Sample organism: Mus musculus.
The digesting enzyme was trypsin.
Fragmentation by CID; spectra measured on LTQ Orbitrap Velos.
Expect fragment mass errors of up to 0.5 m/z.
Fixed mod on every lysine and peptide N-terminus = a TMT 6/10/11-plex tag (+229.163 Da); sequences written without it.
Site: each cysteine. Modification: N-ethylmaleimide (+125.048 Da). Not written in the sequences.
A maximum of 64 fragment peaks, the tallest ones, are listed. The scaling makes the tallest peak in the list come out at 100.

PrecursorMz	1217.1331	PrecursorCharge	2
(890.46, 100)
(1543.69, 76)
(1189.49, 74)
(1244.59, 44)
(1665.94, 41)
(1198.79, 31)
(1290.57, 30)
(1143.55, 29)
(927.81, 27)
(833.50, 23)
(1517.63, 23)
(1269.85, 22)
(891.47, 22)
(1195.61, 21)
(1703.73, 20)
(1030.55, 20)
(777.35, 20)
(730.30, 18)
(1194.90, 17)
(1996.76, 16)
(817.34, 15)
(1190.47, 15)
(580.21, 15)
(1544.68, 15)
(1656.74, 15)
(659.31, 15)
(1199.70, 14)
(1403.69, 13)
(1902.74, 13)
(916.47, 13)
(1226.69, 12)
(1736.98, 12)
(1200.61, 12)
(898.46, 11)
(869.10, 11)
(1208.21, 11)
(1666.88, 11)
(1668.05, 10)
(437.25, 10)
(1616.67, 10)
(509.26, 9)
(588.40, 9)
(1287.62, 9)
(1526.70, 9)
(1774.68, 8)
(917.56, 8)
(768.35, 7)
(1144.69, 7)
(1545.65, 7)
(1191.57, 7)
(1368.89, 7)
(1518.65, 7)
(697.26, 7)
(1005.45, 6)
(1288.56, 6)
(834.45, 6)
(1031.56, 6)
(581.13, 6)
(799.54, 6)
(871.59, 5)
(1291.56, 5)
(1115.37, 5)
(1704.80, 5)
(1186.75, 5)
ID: DSVGAASVNLTPSDLPQDVYR
ID confidence: 99%
Not ruled out: -
Monoisotopic mass: 2432.2386 Da; Intensity explained: 64%; Bonds covered: 13 of 20; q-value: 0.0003; Source protein: DNA-directed RNA polymerase, mitochondrial (Polrmt, Q8BKF1); Neutral mass: 2432.252 Da; Order not fixed by the main ion series: D1-V3, P12-S13, P16-D18, V19-R21
Assignments: 890.46 = y7, 1543.69 = b14, 1189.49 = y10, 1244.59 = b11, 1290.57 = y11, 1143.55 = b10, 1517.63 = y13, 891.47 = y7 iso1, 1703.73 = y15, 1030.55 = b9, 777.35 = y6, 730.30 = b6, 817.34 = b7, 1190.47 = y10 iso1, 1544.68 = b14 iso1, 1656.74 = b15, 659.31 = b5, 1403.69 = y12, 1902.74 = y18, 916.47 = b8, 898.46 = b8-H2O, 1208.21 = p-H2O²⁺, 437.25 = y3, 1616.67 = y14, 588.40 = b4, 1526.70 = b14-NH3, 1774.68 = y16, 917.56 = b8 iso1, 1144.69 = b10 iso1, 1518.65 = y13 iso1, 1005.45 = y8, 1031.56 = b9 iso1, 1291.56 = y11 iso1, 1704.80 = y15 iso1